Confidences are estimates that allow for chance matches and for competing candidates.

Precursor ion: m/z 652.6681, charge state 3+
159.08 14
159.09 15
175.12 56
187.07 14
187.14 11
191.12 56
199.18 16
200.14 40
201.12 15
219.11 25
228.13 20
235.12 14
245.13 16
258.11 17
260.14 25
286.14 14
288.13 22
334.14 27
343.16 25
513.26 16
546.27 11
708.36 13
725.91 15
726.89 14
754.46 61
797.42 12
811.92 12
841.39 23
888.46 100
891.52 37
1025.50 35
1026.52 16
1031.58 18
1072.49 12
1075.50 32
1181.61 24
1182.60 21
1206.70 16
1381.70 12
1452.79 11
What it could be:
  FAN(deam)AVASLGVHPSEITWR (prob. 0.85)
  other (prob. 0.15)
Bonds covered: 8 of 17 | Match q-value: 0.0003 | From protein: L-threonine aldolase (ltaA, Q1LQ81) | Position in protein: 182-199 | Species: Cupriavidus metallidurans | Measured neutral mass: 1954.982 Da
Identified fragments:
- 175.12: y1
- 888.46: y7
- 1025.50: y8
- 513.26: y8^2+
- 1181.61: y10
- 1452.79: y13
- 726.89: y13^2+
- 219.11: b2
- 334.14: b3
- 1381.70: b14
- 191.12: a2
- 159.08: internal-AS
- 187.07: internal-AN(deam)
- 201.12: internal-SL
- 235.12: internal-HP
- 258.11: internal-AN(deam)A
- 260.14: internal-TW-CO
- 286.14: internal-N(deam)AV
- 288.13: internal-TW
- 159.09: imm W

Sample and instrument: The sample was obtained from Cupriavidus metallidurans CH34. The sample: medium: Tris-buffered mineral salt medium with sodium gluconate. Enzyme: trypsin. Instrument used: Orbitrap Exploris 480. Fragmentation used: HCD.